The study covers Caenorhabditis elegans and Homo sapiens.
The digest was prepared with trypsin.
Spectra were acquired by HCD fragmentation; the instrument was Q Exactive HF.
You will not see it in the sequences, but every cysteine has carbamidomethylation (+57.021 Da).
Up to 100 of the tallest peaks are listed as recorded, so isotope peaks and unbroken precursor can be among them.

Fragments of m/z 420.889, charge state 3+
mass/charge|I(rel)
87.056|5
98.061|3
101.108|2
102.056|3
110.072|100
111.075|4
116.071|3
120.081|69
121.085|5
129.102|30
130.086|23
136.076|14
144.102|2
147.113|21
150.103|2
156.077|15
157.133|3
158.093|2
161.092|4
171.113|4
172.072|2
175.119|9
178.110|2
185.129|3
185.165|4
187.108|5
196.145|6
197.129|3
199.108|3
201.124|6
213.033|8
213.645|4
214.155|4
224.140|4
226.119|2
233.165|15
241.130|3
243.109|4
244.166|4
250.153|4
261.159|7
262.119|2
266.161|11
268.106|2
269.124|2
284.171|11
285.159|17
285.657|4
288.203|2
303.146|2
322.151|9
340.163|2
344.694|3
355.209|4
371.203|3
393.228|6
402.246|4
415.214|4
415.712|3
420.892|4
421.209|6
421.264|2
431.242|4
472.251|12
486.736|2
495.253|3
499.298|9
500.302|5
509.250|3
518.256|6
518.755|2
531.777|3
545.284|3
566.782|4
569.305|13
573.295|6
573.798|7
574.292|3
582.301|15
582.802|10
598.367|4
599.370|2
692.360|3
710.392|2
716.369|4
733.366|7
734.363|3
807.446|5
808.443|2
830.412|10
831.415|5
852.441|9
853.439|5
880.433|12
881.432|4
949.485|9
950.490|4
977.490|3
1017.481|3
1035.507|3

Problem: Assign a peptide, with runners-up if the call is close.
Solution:
1) PTRVDFNFHK	99%

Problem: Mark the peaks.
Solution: 110.072 immonium H; 120.081 immonium F; 129.102 y1-H2O; 130.086 y1-NH3; 147.113 y1; 285.159 b5^2; 582.301 y9^2; 569.305 b5; 472.251 internal-TRVD; 284.171 y2; 266.161 y2-H2O; 582.802 y9^2 13C; 830.412 b7; 949.485 a8; 573.798 y9-NH3^2; 573.295 y9-H2O^2; 121.085 immonium F 13C; 831.415 b7 13C; 87.056 immonium N; 950.490 a8 13C; 716.369 b6; 171.113 a2; 415.214 prec-NH3^3; 431.242 y3; 111.075 immonium H 13C; 355.209 b3; 420.892 prec^3; 977.490 b8; 545.284 y4; 371.203 internal-RVD; 199.108 b2; 692.360 y5; 531.777 y8^2; 101.108 immonium K; 178.110 b3^2; 262.119 internal-FN

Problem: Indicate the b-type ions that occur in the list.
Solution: b2, b3, b5, b6, b7 and b8.